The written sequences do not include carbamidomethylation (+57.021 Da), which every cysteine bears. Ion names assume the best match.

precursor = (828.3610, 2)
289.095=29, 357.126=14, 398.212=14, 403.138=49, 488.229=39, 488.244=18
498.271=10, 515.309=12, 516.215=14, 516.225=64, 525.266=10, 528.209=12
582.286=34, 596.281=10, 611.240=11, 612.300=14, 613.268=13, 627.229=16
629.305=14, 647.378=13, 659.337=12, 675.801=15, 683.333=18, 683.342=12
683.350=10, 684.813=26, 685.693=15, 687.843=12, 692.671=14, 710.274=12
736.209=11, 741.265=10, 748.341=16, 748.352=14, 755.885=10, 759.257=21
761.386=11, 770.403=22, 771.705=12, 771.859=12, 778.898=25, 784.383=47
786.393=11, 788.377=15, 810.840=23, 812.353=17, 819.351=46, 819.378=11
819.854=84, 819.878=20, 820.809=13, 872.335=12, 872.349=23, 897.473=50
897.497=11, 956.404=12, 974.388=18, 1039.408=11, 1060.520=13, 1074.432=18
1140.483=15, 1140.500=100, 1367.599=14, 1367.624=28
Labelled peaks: 525.27 = y5, 582.29 = y6, 683.33 = y7, 784.38 = y8, 897.47 = y9, 1140.50 = y10, 1367.62 = y12, 748.34 = y13++, 289.10 = b2, 403.14 = b3, 516.23 = b4, 759.26 = b5, 872.34 = b6, 1074.43 = b8, 675.80 = y12-NH3++, 488.23 = a4, 819.35 = precursor-H2O++, 819.85 = precursor-NH3++
Call: CQNIY(ph)LTTGYAGSK (almost certain)
Modified residues: phosphorylation on Y5 | Molecular formula: C68H107N18O26PS | Mass error: +0.7 ppm | Share of listed intensity explained: 51% | Bond coverage: 9 of 13 | Protein: NF-kappa-B-repressing factor (NKRF, O15226) | Residues: 246-259 | Organism: Homo sapiens | Order not fixed by the main ion series: Y10-K14

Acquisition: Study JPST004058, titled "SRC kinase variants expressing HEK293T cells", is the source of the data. The analysed material came from Homo sapiens. Experimental condition: strain: HEK293T; material: cell lysate; extract: TiO2 phosphopeptide enrichment. Proteins were cut into peptides with trypsin.